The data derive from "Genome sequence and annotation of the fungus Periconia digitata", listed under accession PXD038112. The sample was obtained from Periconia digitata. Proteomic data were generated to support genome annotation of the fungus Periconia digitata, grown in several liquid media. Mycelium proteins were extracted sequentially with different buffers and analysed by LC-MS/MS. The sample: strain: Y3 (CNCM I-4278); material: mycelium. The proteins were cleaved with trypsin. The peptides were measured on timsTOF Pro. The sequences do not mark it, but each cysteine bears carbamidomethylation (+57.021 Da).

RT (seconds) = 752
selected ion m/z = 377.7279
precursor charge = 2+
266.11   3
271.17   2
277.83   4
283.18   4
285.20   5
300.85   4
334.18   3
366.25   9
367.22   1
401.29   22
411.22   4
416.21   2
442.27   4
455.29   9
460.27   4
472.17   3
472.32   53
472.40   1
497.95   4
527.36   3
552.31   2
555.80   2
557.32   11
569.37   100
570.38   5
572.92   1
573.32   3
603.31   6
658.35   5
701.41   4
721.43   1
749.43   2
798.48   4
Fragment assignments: y3 +LLR (401.29) | y4 +A (472.32) | y5 +P (569.37) | y4-NH3 (455.29) | b3-NH3 (266.11)
Peptide call: ANPALLR (favoured)